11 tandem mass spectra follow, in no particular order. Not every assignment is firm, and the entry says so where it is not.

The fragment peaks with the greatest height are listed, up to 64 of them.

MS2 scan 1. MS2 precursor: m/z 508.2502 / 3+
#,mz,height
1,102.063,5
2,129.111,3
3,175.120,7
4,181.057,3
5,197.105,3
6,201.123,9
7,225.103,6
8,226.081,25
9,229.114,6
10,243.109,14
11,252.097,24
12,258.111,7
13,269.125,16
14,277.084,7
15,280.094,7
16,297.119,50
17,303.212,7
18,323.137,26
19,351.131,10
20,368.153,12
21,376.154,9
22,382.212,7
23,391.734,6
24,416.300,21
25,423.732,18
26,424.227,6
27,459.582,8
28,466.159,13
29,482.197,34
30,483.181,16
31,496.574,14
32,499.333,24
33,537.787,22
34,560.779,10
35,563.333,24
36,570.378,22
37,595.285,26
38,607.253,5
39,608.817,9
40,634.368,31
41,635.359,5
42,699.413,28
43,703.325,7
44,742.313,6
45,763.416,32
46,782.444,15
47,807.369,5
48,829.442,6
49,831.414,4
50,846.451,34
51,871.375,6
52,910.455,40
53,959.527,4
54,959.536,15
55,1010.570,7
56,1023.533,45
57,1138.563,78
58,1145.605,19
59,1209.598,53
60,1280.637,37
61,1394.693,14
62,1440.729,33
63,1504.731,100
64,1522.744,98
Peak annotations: 175.120 (y1) | 303.212 (y2) | 416.300 (y3) | 563.333 (y4) | 634.368 (y5) | 763.416 (y6) | 382.212 (y6++) | 910.455 (y7) | 1023.533 (y8) | 1138.563 (y9) | 1209.598 (y10) | 1280.637 (y11) | 1394.693 (y12) | 243.109 (b2) | 499.333 (y4-CH4SO) | 699.413 (y6-CH4SO) | 846.451 (y7-CH4SO) | 959.536 (y8-CH4SO) | 560.779 (y9-H2O++) | 1145.605 (y10-CH4SO) | 226.081 (b2-NH3) | 297.119 (b3-NH3) | 368.153 (b4-NH3) | 482.197 (b5-H2O) | 483.181 (b5-NH3) | 595.285 (b6-H2O) | 742.313 (b7-H2O) | 871.375 (b8-H2O) | 1522.744 (prec) | 258.111 (int(AAD)) | 277.084 (int(M(ox)E)) | 376.154 (int(DIM(ox)))
Putative IDs:
#1 QNAADIM(ox)EAM(ox)LKR (confidence 99%)
Mods: oxidation on M7 and oxidation on M10
Share of listed intensity explained: 66%
Source protein: A-kinase anchoring protein 4 (AKAP4, A0A286ZWH7)
Precursor neutral mass: 1521.729 Da
Order taken from the database: none

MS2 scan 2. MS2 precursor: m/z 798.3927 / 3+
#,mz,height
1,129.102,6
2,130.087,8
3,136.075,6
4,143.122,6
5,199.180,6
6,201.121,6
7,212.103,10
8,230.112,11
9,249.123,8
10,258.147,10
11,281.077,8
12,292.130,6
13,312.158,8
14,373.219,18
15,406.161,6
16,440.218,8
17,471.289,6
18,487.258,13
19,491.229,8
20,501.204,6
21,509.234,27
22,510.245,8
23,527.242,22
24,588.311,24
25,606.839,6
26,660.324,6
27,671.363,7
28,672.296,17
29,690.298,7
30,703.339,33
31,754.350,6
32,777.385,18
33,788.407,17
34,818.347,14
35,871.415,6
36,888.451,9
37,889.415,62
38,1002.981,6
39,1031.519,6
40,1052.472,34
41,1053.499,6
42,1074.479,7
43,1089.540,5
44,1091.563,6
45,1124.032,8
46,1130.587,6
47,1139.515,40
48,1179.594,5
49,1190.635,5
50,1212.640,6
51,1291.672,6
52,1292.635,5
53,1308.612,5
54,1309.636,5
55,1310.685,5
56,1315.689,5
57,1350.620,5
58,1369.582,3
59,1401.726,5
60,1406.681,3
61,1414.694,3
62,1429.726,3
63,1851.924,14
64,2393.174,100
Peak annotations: 1212.640 (y9) | 606.839 (y9++) | 671.363 (y10++) | 788.407 (y12++) | 1851.924 (y14) | 818.347 (b7) | 1052.472 (b9) | 1002.981 (b16++) | 1124.032 (b18++) | 129.102 (y1-H2O) | 130.087 (y1-NH3) | 258.147 (y2-H2O) | 754.350 (b7-CH4SO) | 2393.174 (prec) | 136.075 (immonium Y)
Putative IDs:
#1 VAM(ox)SHFEPHEYIRYDLLEK (confidence 90%)
Mods: oxidation on M3
Share of listed intensity explained: 33%
Precursor neutral mass: 2392.156 Da
Order taken from the database: V1-H5, F6-E7, P8-H9, Y11-L16, L17-E18

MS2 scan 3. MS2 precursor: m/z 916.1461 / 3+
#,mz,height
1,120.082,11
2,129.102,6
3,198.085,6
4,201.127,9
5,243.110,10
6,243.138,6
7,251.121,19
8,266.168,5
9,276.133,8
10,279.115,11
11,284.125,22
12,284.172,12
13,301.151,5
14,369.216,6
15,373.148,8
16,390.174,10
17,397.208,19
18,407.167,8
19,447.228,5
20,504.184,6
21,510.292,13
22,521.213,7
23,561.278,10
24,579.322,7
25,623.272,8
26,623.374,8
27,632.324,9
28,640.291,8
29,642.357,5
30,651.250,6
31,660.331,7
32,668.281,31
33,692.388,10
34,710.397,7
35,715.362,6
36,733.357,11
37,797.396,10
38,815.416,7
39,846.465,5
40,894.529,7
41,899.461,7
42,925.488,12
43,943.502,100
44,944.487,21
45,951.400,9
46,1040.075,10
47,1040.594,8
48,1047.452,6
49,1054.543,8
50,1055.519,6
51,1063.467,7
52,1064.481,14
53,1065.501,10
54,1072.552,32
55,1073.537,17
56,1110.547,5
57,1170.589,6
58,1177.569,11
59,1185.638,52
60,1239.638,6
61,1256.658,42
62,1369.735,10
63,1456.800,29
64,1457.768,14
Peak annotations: 284.172 (y2) | 447.228 (y3) | 561.278 (y4) | 632.324 (y5) | 733.357 (y6) | 943.502 (y8) | 1072.552 (y9) | 1185.638 (y10) | 1256.658 (y11) | 1369.735 (y12) | 1456.800 (y13) | 1040.075 (y19++) | 279.115 (b2) | 407.167 (b3) | 521.213 (b4) | 668.281 (b5) | 951.400 (b8) | 1064.481 (b9) | 1177.569 (b10) | 129.102 (y1-H2O) | 715.362 (y6-H2O) | 925.488 (y8-H2O) | 1054.543 (y9-H2O) | 1055.519 (y9-NH3) | 1239.638 (y11-NH3) | 504.184 (b4-NH3) | 651.250 (b5-NH3) | 1047.452 (b9-NH3) | 251.121 (a2) | 640.291 (a5) | 243.110 (int(QN)) | 276.133 (int(FQ)) | 284.125 (int(PAD)) | 390.174 (int(FQN)) | 397.208 (int(PADL)) | 510.292 (int(PADLL)) | 623.374 (int(PADLLL)) | 660.331 (int(PLTANY)) | 120.082 (immonium F)
Putative IDs:
#1 MFQNFPADLLLSLAIEPLTANYHK (confidence 99%)
Mods: none
Share of listed intensity explained: 75%
Precursor neutral mass: 2745.416 Da
Order taken from the database: M1-F2, P6-D8, P17-L18, H23-K24

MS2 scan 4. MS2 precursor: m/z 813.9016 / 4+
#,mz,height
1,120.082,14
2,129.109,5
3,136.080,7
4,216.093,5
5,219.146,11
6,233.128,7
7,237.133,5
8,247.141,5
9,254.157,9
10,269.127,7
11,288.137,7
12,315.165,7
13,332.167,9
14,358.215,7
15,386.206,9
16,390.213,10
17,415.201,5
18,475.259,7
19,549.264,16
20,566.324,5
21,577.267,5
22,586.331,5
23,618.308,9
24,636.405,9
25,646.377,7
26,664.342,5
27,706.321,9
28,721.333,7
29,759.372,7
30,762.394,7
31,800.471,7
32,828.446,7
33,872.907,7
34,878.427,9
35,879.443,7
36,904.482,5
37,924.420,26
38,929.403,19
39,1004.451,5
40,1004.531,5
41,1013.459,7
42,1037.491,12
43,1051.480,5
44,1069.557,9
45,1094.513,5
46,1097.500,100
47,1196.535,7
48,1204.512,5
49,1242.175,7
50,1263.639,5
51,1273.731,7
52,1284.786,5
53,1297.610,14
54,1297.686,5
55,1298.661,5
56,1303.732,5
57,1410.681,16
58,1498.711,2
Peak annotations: 390.213 (y3) | 929.403 (y7) | 1097.500 (y9) | 549.264 (y9++) | 1297.610 (y11) | 1410.681 (y12) | 577.267 (b5) | 706.321 (b6) | 924.420 (b8) | 1037.491 (b9) | 1094.513 (b10) | 1069.557 (b20-H2O++) | 315.165 (int(VTN)) | 386.206 (int(VTNA)) | 120.082 (immonium F)
Putative IDs:
#1 M(ox)KETAEAFLGYTVTNAVITVPAYFNDSQR (confidence 90%)
Mods: oxidation on M1
Share of listed intensity explained: 50%
Precursor neutral mass: 3251.577 Da
Order taken from the database: M1-A5, A7-F8, Y11-V17, T19-V20, P21-A22, Y23-D26, S27-R29

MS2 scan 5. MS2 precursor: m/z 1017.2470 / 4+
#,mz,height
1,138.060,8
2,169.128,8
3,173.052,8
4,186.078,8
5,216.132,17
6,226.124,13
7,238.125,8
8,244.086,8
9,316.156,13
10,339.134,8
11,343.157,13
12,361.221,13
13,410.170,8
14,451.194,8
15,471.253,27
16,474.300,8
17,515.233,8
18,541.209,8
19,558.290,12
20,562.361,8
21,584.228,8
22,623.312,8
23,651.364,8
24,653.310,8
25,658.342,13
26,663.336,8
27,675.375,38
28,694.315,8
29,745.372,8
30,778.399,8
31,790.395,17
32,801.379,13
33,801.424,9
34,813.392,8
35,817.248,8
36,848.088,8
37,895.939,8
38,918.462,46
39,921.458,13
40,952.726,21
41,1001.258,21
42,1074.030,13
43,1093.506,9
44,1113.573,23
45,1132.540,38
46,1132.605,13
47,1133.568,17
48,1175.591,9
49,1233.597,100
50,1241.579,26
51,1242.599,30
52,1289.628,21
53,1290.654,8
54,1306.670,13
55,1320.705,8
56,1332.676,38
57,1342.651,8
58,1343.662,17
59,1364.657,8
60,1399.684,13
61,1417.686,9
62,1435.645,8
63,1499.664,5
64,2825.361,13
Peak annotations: 361.221 (y3) | 474.300 (y4) | 675.375 (y6) | 790.395 (y7) | 918.462 (y8) | 1132.540 (y10) | 1233.597 (y11) | 1332.676 (y12) | 2825.361 (y24) | 1241.579 (b13) | 895.939 (b17++) | 1074.030 (b20++) | 658.342 (y6-NH3) | 339.134 (b4-H2O) | 410.170 (b5-H2O) | 584.228 (b7-H2O) | 694.315 (b14-NH3++) | 1113.573 (b21-H2O++) | 216.132 (int(SK)) | 343.157 (int(DVQ)) | 471.253 (int(PASSK))
Putative IDs:
#1 GDSPASSKPVSIDYRTEIDKPSQM(ox)QVTDVQDNSISVR (confidence 90%)
Mods: oxidation on M24
Share of listed intensity explained: 51%
Precursor neutral mass: 4064.959 Da
Order taken from the database: G1-D13, Y14-E17, I18-K20, P21-Q25, D28-V29, N32-S33, S35-R37

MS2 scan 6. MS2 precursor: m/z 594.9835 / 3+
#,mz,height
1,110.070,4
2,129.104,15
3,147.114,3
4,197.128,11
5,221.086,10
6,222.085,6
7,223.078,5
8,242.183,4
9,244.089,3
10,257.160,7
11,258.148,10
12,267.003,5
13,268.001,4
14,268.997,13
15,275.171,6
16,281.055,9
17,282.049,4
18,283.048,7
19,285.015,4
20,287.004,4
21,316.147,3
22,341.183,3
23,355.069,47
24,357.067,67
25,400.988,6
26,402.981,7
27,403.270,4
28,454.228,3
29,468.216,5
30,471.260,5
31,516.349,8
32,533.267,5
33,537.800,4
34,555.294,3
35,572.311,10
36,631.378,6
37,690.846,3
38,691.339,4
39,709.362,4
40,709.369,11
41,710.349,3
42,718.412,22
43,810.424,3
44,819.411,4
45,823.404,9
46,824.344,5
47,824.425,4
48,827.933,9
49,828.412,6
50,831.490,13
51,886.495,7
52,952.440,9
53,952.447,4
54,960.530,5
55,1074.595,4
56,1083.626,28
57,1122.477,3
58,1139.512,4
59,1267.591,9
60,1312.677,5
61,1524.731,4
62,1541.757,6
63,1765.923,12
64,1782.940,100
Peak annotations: 147.114 (y1) | 275.171 (y2) | 403.270 (y3) | 516.349 (y4) | 631.378 (y5) | 718.412 (y6) | 831.490 (y7) | 960.530 (y8) | 1074.595 (y9) | 537.800 (y9++) | 1312.677 (y11) | 1541.757 (y13) | 827.933 (y14++) | 242.183 (b2) | 471.260 (b4) | 572.311 (b5) | 709.362 (b6) | 823.404 (b7) | 952.447 (b8) | 533.267 (b9++) | 1267.591 (b11) | 690.846 (b12++) | 129.104 (y1-H2O) | 257.160 (y2-H2O) | 258.148 (y2-NH3) | 1524.731 (y13-NH3) | 819.411 (y14-NH3++) | 454.228 (b4-NH3) | 691.339 (b6-H2O) | 468.216 (b8-NH3++) | 1782.940 (prec) | 110.070 (immonium H)
Putative IDs:
#1 KLNDTHNELSDIKQK (confidence 99%)
Mods: none
Share of listed intensity explained: 49%
Source protein: Testis specific 10 (TSGA10, A0A8D1HWX1)
Precursor neutral mass: 1781.929 Da
Order taken from the database: N3-D4

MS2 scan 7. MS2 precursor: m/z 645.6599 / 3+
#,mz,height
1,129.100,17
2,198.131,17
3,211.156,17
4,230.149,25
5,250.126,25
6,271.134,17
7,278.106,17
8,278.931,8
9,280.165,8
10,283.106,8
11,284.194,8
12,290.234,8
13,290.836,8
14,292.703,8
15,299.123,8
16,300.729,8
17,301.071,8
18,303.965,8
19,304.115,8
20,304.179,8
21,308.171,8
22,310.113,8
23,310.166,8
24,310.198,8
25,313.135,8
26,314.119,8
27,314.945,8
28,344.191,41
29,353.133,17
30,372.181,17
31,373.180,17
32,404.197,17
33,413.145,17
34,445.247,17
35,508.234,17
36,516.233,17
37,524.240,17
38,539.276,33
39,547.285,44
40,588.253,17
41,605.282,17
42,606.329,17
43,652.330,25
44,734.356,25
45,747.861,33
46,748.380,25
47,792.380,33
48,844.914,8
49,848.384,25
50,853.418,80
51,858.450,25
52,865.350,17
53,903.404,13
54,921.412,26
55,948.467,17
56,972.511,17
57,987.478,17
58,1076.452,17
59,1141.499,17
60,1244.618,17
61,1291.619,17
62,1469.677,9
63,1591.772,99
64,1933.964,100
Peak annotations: 858.450 (y8) | 747.861 (y13++) | 1591.772 (y14) | 853.418 (y15++) | 230.149 (b2) | 344.191 (b3) | 948.467 (b8) | 304.115 (int(SSE)) | 508.234 (int(PHC(cam)L)) | 605.282 (int(PPHC(cam)L))
Putative IDs:
#1 TKNPPHC(cam)LEITPPSSEK (confidence 90%)
Mods: carbamidomethylation on C7
Share of listed intensity explained: 28%
Precursor neutral mass: 1933.958 Da
Order taken from the database: T1-K2, P5-L8, I10-K17

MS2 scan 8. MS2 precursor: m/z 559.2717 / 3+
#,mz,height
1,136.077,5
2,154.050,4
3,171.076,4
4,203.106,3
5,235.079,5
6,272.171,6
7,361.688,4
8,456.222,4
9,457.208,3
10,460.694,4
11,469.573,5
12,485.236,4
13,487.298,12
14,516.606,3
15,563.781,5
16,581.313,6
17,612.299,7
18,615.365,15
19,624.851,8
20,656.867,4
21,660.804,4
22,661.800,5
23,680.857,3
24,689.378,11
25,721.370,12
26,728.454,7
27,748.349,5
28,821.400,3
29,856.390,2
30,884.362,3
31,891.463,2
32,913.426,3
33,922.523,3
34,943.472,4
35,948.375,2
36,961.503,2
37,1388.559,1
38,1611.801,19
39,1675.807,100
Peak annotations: 487.298 (y4) | 615.365 (y5) | 728.454 (y6) | 922.523 (y8) | 656.867 (y11++) | 721.370 (y12++) | 235.079 (b2) | 948.375 (b8) | 624.851 (y11-CH4SO++) | 689.378 (y12-CH4SO++) | 1675.807 (prec)
Putative IDs:
#1 SM(ox)ESM(ox)RGHLQAQLR (confidence 90%)
Mods: oxidation on M2 and oxidation on M5
Share of listed intensity explained: 59%
Precursor neutral mass: 1674.793 Da
Order taken from the database: S1-M2, S4-R6, G7-H8, A11-R14

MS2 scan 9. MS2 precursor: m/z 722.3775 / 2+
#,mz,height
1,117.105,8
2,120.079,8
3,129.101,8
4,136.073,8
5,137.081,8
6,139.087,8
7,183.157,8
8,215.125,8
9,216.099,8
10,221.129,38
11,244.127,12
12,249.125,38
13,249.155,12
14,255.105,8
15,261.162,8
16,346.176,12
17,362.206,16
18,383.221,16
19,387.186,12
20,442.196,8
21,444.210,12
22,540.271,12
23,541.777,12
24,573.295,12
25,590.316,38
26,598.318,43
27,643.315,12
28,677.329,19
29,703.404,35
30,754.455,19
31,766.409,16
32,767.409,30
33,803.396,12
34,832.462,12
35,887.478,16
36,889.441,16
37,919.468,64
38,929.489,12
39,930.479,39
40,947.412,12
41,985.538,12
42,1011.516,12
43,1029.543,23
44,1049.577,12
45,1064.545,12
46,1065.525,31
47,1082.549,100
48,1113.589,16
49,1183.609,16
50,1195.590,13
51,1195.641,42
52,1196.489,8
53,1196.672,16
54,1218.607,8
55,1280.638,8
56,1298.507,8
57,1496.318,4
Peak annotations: 590.316 (y5) | 703.404 (y6) | 832.462 (y7) | 919.468 (y8) | 1082.549 (y9) | 541.777 (y9++) | 1195.641 (y10) | 598.318 (y10++) | 249.125 (b2) | 362.206 (b3) | 1183.609 (b10) | 129.101 (y1-H2O) | 244.127 (y2-NH3) | 573.295 (y5-NH3) | 1064.545 (y9-H2O) | 1065.525 (y9-NH3) | 1280.638 (b11-NH3) | 221.129 (a2) | 261.162 (int(FL)) | 444.210 (int(ELSN)) | 120.079 (immonium F) | 136.073 (immonium Y)
Putative IDs:
#1 TFLYSELSNKNK (confidence 99%)
Mods: none
Share of listed intensity explained: 56%
Source protein: A-kinase anchoring protein 4 (AKAP4, A0A286ZWH7)
Precursor neutral mass: 1442.740 Da
Order taken from the database: T1-F2, S8-K10, N11-K12

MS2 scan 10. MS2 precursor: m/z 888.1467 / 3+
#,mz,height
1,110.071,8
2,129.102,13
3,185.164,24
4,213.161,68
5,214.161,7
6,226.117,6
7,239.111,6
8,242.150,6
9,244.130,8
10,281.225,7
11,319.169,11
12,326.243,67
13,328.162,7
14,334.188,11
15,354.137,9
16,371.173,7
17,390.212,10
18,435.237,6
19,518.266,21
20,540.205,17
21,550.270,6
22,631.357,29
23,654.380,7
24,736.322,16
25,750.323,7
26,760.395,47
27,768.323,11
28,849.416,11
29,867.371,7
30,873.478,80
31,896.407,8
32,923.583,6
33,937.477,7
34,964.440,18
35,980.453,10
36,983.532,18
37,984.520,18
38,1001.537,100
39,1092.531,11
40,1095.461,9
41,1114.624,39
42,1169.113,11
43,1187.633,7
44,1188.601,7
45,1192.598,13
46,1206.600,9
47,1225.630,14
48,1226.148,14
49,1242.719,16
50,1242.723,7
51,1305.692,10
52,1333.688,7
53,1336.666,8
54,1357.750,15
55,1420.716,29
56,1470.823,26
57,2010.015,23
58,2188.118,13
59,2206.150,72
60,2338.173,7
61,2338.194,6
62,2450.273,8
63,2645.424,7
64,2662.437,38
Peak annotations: 631.357 (y6) | 1169.113 (y21++) | 2450.273 (y22) | 1225.630 (y22++) | 213.161 (b2) | 326.243 (b3) | 185.164 (a2) | 2662.437 (prec)
Putative IDs:
#1 VLIYDSERWVTALESVVAGGRVSR (confidence 40%)
Precursor neutral mass: 2661.418 Da

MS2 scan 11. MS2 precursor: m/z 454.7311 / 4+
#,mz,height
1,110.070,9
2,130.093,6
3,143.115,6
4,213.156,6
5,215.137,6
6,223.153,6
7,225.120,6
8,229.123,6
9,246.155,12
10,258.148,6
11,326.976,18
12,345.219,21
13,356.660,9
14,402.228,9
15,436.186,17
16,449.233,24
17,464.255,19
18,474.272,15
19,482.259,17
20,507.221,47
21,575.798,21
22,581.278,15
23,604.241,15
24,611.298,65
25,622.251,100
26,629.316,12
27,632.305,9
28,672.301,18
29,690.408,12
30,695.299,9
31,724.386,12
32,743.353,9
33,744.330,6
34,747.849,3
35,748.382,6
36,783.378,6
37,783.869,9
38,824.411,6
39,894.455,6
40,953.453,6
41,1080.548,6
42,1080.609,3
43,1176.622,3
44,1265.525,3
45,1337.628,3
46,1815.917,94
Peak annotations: 246.155 (y2) | 345.219 (y3) | 474.272 (y4) | 894.455 (y7) | 747.849 (y12++) | 783.378 (y13++) | 229.123 (y4-NH3++) | 223.153 (a2) | 110.070 (immonium H)
Putative IDs:
#1 HIAEEADRKYEEVAR (confidence 60%)
Precursor neutral mass: 1814.895 Da

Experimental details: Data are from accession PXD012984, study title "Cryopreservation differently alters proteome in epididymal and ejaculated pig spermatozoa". The specimen is from Sus scrofa domesticus. Digested with trypsin. Spectra from TripleTOF 5600.